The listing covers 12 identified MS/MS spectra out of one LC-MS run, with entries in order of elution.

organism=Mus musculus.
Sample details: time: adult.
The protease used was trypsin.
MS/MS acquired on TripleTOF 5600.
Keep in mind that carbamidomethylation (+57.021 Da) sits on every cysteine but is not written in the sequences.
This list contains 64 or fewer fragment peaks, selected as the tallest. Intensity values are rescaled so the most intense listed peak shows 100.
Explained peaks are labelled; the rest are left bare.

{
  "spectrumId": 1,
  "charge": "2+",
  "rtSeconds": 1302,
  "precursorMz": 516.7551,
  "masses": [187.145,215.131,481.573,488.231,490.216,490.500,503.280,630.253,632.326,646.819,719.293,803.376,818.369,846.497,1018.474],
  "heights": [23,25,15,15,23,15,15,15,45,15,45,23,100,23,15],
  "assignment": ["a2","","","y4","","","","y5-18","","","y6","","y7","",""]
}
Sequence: TIVACPDEK
Est. probability: 90%
Intensity explained: 48%

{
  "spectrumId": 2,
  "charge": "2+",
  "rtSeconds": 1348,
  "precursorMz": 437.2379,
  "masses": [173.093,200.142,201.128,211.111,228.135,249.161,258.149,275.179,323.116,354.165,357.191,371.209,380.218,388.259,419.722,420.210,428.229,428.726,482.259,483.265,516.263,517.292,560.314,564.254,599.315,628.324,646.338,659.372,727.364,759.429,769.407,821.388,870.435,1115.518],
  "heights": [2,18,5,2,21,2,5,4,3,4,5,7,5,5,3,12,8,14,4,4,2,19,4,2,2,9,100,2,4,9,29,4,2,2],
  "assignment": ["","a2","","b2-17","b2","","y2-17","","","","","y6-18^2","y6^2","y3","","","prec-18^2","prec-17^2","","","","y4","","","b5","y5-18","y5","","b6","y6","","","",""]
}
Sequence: NLEELQK
Est. probability: 99%
Intensity explained: 71%

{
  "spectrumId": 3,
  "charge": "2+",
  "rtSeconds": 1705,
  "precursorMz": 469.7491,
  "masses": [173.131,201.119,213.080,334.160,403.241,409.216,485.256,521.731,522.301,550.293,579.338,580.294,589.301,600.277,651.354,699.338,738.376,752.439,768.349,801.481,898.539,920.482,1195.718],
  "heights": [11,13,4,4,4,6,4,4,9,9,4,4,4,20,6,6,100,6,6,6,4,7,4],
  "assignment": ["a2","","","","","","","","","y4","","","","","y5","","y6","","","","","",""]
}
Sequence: TVSTFEVR
Est. probability: 90%
Intensity explained: 52%

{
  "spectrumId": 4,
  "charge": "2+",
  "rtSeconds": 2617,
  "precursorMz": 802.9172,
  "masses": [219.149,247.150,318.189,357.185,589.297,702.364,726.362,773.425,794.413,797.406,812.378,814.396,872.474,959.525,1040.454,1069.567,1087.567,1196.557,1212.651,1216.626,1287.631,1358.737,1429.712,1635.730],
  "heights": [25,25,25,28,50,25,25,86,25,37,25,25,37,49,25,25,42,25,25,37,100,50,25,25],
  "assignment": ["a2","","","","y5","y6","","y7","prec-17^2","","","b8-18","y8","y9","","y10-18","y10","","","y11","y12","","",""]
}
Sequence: FVAAEQSVALGEEVR
Est. probability: 99%
Intensity explained: 61%

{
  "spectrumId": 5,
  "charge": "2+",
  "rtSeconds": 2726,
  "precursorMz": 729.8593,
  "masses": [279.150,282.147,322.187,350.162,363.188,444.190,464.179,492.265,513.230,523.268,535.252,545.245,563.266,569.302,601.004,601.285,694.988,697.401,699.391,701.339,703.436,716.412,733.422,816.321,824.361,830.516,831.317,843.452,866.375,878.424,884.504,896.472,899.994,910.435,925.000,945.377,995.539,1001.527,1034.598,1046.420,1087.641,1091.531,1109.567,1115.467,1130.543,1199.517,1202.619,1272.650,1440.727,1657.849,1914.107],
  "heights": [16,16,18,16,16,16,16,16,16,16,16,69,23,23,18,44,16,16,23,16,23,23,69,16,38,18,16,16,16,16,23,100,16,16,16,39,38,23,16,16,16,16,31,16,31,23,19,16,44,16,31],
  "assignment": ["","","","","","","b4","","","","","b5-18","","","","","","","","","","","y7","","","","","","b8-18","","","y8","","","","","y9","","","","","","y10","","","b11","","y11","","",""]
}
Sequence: EGYNVYGTESVKI
Est. probability: 99%
Intensity explained: 31%

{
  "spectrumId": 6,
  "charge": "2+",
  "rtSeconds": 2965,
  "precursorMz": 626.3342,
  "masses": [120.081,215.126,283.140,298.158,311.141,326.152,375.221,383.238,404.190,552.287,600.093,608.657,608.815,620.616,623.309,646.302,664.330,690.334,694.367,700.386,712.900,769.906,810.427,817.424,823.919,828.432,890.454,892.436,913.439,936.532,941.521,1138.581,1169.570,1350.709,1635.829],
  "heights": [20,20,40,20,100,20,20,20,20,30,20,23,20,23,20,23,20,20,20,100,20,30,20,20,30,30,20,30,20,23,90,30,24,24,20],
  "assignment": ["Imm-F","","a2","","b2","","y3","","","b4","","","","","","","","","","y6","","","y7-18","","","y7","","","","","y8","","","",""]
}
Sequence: YFLQPEVLDK
Est. probability: 90%
Intensity explained: 43%

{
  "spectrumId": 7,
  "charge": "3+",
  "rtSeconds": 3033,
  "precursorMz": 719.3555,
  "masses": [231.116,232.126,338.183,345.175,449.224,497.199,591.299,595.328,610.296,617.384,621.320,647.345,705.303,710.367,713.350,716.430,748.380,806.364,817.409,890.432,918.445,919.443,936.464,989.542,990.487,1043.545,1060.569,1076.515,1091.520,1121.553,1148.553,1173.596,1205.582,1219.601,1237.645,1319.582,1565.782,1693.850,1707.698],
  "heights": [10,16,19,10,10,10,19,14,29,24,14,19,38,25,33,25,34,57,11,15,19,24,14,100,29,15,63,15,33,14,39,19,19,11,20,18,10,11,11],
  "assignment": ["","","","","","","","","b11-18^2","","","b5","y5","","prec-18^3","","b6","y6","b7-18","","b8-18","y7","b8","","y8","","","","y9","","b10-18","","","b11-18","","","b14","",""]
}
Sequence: RTFLETSTETALTNEWEK
Est. probability: 90%
Intensity explained: 44%

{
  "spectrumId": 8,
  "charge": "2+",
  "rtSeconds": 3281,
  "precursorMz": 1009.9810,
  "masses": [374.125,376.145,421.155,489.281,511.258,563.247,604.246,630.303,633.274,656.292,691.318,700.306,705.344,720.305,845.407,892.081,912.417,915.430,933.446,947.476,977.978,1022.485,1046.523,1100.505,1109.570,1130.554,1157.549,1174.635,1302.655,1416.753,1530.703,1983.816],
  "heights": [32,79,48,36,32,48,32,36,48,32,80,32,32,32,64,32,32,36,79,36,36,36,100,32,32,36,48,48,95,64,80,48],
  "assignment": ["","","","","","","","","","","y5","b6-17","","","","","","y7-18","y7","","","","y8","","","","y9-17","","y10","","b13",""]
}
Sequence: M(+15.99)LDINNQQLELSDWQR
Est. probability: 90%
Intensity explained: 36%

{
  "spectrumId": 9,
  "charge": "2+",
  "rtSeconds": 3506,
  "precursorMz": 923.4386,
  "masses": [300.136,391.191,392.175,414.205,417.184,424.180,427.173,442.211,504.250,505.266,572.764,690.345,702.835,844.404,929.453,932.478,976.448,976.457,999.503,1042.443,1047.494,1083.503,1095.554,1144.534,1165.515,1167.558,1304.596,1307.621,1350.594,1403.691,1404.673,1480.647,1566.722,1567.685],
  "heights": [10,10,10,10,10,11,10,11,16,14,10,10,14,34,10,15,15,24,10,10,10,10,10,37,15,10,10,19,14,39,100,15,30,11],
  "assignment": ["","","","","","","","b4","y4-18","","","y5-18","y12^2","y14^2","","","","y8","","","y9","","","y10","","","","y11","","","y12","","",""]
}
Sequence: ASPWPYPAPGNWPSYR
Est. probability: 90%
Intensity explained: 47%

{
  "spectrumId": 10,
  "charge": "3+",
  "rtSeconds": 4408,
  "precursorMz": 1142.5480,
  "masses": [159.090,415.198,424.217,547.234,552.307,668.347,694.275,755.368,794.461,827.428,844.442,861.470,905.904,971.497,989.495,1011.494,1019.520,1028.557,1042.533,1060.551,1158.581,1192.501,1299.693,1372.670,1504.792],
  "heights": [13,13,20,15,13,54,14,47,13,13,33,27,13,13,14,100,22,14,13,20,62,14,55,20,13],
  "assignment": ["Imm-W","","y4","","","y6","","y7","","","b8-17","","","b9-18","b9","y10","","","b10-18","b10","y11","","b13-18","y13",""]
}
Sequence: ANYLSQALQAGTVWINCYDVFGAQSPFGGYK
Est. probability: 90%
Intensity explained: 72%

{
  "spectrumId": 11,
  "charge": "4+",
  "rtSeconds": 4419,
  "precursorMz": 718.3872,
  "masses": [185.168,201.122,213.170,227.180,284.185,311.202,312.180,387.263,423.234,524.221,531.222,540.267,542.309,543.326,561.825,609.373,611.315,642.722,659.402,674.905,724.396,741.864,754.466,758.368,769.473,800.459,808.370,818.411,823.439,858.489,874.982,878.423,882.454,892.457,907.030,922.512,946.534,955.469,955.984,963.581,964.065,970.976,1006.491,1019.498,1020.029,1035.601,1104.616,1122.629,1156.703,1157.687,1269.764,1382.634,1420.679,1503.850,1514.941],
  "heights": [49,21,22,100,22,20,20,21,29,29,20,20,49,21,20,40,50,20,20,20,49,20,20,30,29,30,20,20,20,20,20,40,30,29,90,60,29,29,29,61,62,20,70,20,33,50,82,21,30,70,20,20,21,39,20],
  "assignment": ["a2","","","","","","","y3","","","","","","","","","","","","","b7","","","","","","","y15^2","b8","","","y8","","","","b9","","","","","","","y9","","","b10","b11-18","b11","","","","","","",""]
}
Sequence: VIAPVDEVVISILSSNEVQSGSEMVLR
Est. probability: 90%
Intensity explained: 26%

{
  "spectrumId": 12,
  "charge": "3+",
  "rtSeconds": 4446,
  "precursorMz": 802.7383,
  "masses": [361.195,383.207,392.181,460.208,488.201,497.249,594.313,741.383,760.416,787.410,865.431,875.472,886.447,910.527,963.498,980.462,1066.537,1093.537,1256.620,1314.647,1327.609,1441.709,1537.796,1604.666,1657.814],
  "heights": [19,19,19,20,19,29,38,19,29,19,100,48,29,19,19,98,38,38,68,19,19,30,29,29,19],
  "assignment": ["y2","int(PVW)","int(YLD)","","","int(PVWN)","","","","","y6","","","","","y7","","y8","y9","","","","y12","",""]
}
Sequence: GAFPPVWNPLAYLDYNNLWR
Est. probability: 90%
Intensity explained: 50%